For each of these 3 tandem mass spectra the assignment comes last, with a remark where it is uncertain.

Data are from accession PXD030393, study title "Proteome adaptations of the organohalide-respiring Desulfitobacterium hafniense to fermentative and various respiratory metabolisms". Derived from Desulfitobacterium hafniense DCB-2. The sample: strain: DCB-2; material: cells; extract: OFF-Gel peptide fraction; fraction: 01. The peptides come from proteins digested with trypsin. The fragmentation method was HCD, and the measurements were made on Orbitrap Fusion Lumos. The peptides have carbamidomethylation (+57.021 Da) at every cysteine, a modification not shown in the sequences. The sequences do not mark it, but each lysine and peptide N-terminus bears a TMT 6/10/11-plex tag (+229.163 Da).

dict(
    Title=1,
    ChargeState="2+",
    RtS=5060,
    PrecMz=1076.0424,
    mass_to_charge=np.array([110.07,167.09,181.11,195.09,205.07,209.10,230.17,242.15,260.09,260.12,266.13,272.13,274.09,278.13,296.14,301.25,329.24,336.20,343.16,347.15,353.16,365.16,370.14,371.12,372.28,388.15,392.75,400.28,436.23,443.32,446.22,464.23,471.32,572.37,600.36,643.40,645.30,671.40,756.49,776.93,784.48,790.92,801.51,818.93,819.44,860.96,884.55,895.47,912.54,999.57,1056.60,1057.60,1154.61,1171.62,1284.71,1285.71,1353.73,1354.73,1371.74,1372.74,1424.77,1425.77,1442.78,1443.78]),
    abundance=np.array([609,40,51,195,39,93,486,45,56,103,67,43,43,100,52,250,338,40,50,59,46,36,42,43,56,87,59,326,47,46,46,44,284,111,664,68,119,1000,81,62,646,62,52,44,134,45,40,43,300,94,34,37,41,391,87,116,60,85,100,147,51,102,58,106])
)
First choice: VAAEAIQSGDLSAHGM[+15.9949]SVY, high
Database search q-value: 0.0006
Identified fragments:
* 110.07 = immonium H
* 167.09 = int. HG-CO
* 181.11 = int. AH-CO
* 195.09 = int. HG
* 205.07 = int. GM[+15.9949]
* 209.10 = int. AH
* 230.17 = tag ion
* 242.15 = int. IQ
* 260.09 = int. SGD
* 266.13 = int. AHG
* 272.13 = int. AAE
* 278.13 = int. SAH-H2O
* 296.14 = int. SAH
* 301.25 = a1+
* 329.24 = b1+
* 343.16 = int. AAEA
* 353.16 = int. SAHG
* 372.28 = a2+
* 388.15 = int. QSGD
* 400.28 = b2+
* 443.32 = a3+
* 471.32 = b3+
* 572.37 = a4+
* 600.36 = b4+
* 643.40 = a5+
* 645.30 = y6-CH4SO+
* 671.40 = b5+
* 756.49 = a6+
* 784.48 = b6+
* 818.93 = b15++
* 884.55 = a7+
* 912.54 = b7+
* 999.57 = b8+
* 1056.60 = b9+
* 1057.60 = b9+ M+1
* 1154.61 = b10-NH3+
* 1171.62 = b10+
* 1284.71 = b11+
* 1285.71 = b11+ M+1
* 1353.73 = b12-H2O+
* 1354.73 = b12-H2O+ M+1
* 1371.74 = b12+
* 1372.74 = b12+ M+1
* 1424.77 = b13-H2O+
* 1442.78 = b13+

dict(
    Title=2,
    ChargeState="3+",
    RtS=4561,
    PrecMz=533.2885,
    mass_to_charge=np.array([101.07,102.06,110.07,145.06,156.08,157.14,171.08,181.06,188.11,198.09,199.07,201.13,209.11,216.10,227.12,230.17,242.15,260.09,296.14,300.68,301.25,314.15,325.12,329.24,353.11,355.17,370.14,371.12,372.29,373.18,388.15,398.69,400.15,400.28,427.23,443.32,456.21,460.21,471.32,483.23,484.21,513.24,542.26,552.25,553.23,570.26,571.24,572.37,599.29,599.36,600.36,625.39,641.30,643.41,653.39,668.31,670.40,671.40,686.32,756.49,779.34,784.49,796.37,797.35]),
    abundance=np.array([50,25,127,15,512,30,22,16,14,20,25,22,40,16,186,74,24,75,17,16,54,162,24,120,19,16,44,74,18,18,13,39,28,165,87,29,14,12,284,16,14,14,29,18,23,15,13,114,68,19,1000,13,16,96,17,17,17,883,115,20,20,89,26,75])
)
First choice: VAAEAIQSGDLSAH, high
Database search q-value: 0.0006
Identified fragments:
* 101.07 = immonium Q
* 102.06 = immonium E
* 110.07 = immonium H
* 145.06 = int. SG
* 156.08 = y1+
* 188.11 = int. QS-CO
* 198.09 = int. QS-H2O
* 201.13 = int. LS
* 209.11 = y2-H2O+
* 216.10 = int. QS
* 227.12 = y2+
* 230.17 = tag ion
* 242.15 = int. IQ
* 260.09 = int. SGD
* 296.14 = y3-H2O+
* 301.25 = a1+
* 314.15 = y3+
* 329.24 = b1+
* 372.29 = a2+
* 373.18 = int. SGDL
* 388.15 = int. QSGD
* 398.69 = y8-H2O++
* 400.28 = b2+
* 427.23 = y4+
* 443.32 = a3+
* 471.32 = b3+
* 542.26 = y5+
* 572.37 = a4+
* 599.29 = y6+
* 600.36 = b4+
* 643.41 = a5+
* 653.39 = b5-H2O+
* 668.31 = y7-H2O+
* 671.40 = b5+
* 686.32 = y7+
* 756.49 = a6+
* 784.49 = b6+
* 796.37 = y8-H2O+
* 797.35 = y8-NH3+

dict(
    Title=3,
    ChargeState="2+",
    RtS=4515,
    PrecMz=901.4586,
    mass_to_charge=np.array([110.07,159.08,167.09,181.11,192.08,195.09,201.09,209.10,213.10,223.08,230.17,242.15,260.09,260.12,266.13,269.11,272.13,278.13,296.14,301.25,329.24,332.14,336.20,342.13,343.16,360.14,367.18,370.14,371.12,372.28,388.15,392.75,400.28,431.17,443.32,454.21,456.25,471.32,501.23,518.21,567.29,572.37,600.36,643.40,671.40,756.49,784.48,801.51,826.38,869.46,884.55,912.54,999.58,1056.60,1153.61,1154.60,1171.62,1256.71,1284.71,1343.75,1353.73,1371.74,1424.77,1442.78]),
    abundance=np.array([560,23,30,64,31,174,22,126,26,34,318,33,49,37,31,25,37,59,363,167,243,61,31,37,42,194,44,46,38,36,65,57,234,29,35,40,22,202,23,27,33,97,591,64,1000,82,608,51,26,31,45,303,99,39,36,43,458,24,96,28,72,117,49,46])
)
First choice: VAAEAIQSGDLSAH[+15.9949]GM, medium; else VAAEAIQSGDLSAHGM[+15.9949], very low
Localization is not certain.
Identified fragments for the first candidate:
* 110.07 = immonium H
* 159.08 = int. SA
* 201.09 = int. AE
* 230.17 = tag ion
* 242.15 = int. IQ
* 260.09 = int. SGD
* 272.13 = int. AAE
* 301.25 = a1+
* 329.24 = b1+
* 342.13 = y3-H2O+
* 343.16 = int. AAEA
* 360.14 = y3+
* 372.28 = a2+
* 388.15 = int. QSGD
* 400.28 = b2+
* 431.17 = y4+
* 443.32 = a3+
* 471.32 = b3+
* 518.21 = y5+
* 572.37 = a4+
* 600.36 = b4+
* 643.40 = a5+
* 671.40 = b5+
* 756.49 = a6+
* 784.48 = b6+
* 884.55 = a7+
* 912.54 = b7+
* 999.58 = b8+
* 1056.60 = b9+
* 1153.61 = b10-H2O+
* 1154.60 = b10-NH3+
* 1171.62 = b10+
* 1256.71 = a11+
* 1284.71 = b11+
* 1343.75 = a12+
* 1353.73 = b12-H2O+
* 1371.74 = b12+
* 1424.77 = b13-H2O+
* 1442.78 = b13+